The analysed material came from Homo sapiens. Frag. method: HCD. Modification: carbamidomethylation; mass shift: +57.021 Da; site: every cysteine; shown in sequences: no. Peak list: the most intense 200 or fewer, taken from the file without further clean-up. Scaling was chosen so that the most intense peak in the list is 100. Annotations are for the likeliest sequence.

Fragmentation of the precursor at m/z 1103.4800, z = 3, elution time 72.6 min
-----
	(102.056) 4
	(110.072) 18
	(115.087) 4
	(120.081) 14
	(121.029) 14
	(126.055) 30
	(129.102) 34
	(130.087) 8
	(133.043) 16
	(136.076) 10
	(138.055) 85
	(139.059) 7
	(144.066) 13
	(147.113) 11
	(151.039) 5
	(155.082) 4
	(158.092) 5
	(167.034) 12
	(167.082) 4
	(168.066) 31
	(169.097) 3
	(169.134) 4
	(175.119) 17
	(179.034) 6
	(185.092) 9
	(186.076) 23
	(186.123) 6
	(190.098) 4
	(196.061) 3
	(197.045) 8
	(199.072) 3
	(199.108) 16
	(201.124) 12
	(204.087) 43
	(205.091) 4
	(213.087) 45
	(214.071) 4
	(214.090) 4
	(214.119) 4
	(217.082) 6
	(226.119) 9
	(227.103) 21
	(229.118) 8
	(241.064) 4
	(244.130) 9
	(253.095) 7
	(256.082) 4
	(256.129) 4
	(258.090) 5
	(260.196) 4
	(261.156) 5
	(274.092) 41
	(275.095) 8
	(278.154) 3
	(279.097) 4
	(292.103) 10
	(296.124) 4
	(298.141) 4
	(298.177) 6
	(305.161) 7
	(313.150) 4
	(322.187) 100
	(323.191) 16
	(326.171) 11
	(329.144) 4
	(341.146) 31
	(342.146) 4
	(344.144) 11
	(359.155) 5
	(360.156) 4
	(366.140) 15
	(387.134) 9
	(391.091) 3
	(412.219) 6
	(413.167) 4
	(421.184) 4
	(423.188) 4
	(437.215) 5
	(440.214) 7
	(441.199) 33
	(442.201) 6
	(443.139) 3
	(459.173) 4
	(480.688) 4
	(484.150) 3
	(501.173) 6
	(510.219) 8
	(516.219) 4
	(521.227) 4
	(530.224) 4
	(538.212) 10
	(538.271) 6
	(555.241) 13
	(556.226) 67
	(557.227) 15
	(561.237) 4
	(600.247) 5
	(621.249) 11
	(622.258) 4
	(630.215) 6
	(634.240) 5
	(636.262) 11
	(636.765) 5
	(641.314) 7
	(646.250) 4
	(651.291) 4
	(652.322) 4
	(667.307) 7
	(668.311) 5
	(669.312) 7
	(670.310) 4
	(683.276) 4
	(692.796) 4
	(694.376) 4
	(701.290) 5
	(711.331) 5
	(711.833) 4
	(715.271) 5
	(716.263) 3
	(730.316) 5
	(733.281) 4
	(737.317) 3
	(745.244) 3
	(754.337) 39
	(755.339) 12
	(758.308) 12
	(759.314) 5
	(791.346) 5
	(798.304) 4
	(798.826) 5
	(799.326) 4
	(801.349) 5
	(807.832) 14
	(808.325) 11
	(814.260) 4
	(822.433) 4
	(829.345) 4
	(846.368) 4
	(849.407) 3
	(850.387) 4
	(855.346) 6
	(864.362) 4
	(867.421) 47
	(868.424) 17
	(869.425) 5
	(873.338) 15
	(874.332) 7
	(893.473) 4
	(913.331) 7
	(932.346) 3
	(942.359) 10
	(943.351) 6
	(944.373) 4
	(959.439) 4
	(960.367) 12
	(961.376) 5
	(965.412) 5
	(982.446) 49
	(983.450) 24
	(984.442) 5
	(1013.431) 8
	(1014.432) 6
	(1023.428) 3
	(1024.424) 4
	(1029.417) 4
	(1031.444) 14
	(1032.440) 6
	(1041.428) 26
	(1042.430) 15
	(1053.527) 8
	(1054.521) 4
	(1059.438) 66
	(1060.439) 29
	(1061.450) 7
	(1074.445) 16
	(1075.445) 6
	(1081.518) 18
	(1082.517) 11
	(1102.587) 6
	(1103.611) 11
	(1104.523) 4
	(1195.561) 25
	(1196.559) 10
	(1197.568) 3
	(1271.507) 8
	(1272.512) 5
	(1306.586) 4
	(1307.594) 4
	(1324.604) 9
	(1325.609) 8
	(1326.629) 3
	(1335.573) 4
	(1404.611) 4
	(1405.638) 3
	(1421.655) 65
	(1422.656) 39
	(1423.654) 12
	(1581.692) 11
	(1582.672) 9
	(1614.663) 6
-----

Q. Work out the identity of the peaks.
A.
- 322.187: y2
- 556.226: internal PDIDD
- 1059.438: b9
- 1421.655: y12
- 982.446: y8
- 867.421: y7
- 213.087: internal PD
- 754.337: y6
- 1422.656: y12 isotope
- 441.199: internal PDID
- 341.146: b3-H2O
- 1060.439: b9 isotope
- 1041.428: b9-H2O
- 1195.561: y10
- 983.450: y8 isotope
- 227.103: b2-NH3
- 1081.518: y9
- 110.072: imm. H
- 175.119: y1
- 868.424: y7 isotope
- 323.191: y2 isotope
- 133.043: imm. C(cam)
- 873.338: b7
- 557.227: internal PDIDD isotope
- 1042.430: b9-H2O isotope
- 807.832: b14++
- 1031.444: a9
- 120.081: imm. F
- 555.241: internal PENVD
- 755.339: y6 isotope
- 758.308: b6
- 960.367: b8
- 1423.654: y12 2nd isotope
- 201.124: internal IS
- 636.262: b11++
- 1581.692: y13
- 326.171: internal PDI
- 344.144: internal DID
- 1082.517: y9 isotope
- 621.249: b5
- 1196.559: y10 isotope
- 942.359: b8-H2O
- 1324.604: y11
- 387.134: internal CPE
- 226.119: b2-H2O
- 244.130: b2
- 185.092: internal PD-CO
- 229.118: internal DI
- 1325.609: y11 isotope
- 305.161: y2-NH3
- 253.095: internal DH
- 669.312: internal PDIDDI
- 440.214: internal PENV
- 667.307: y5
- 1061.450: b9 2nd isotope
- 1614.663: b14
- 501.173: internal CPEN
- 442.201: internal PDID isotope
- 186.123: internal NV-CO
- 217.082: internal SE
- 1032.440: a9 isotope
- 791.346: y13++
- 961.376: b8 isotope
- 759.314: b6 isotope
- 668.311: y5 isotope
- 258.090: internal CP
- 636.765: b11++ isotope
- 158.092: y1-NH3
- 798.826: b14-H2O++
- 437.215: y3
- 869.425: y7 2nd isotope
- 711.331: y12++
- 359.155: b3
- 730.316: a6
- 799.326: b14-H2O++ isotope
- 1306.586: y11-H2O
- 459.173: internal DIDD
- 214.119: internal NV
- 670.310: internal PDIDDI isotope
- 102.056: imm. E
- 850.387: y7-NH3
- 214.090: internal PD isotope
- 480.688: b8++
- 711.833: y12++ isotope
- 342.146: b3-H2O isotope
- 530.224: b9++
- 1307.594: y11-H2O isotope
- 329.144: internal NVD
- 849.407: y7-H2O
- 737.317: y6-NH3
- 1197.568: y10 2nd isotope
- 199.072: internal SE-H2O

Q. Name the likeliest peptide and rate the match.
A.
* KDDFDHDSVPDIDDICPENVDISETDFR	0.99

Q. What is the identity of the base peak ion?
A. For m/z 322.187, the assignment is y2: the last 2 residues (FR), charge 1+.

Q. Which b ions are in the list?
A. b2, b3, b5, b6, b7, b8, b9, b11 and b14.

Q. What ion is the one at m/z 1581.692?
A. m/z 1581.692 represents y13, namely the last 13 residues (CPENVDISETDFR), charge 1+.